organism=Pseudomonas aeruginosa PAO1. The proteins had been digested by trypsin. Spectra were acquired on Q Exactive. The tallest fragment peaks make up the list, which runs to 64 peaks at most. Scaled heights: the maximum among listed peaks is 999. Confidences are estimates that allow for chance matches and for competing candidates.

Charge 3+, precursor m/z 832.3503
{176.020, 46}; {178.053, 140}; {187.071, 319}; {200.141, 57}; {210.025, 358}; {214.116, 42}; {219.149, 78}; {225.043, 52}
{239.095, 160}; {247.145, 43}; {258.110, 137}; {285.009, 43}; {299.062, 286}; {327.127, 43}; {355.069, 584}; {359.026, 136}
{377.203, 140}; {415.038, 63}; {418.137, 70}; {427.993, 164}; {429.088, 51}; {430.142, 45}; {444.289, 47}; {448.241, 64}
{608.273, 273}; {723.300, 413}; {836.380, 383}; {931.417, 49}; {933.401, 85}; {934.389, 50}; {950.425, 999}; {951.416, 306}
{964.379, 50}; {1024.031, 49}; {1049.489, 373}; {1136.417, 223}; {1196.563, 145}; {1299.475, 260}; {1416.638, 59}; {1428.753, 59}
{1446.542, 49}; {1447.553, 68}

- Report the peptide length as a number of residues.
  It contains 22 residues.

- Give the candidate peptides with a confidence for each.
  DAAC[Carbamidomethyl]SESKDN[Deamidated]GYFVNLDC[Carbamidomethyl]ATEK
Probability: 0.95

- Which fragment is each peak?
  m/z 377.203: y3
m/z 448.241: y4
m/z 608.273: y5
m/z 723.300: y6
m/z 836.380: y7
m/z 950.425: y8
m/z 1049.489: y9
m/z 1196.563: y10
m/z 1416.638: y12
m/z 931.417: y16++
m/z 187.071: b2
m/z 258.110: b3
m/z 418.137: b4
m/z 964.379: b9
m/z 1136.417: b11
m/z 1299.475: b12
m/z 1446.542: b13
m/z 933.401: y8-NH3
m/z 214.116: internal VN
m/z 219.149: internal FV-CO
m/z 247.145: internal FV
m/z 1447.553: b13 iso1

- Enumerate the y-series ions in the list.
  y3, y4, y5, y6, y7, y8, y9, y10, y12 and y16.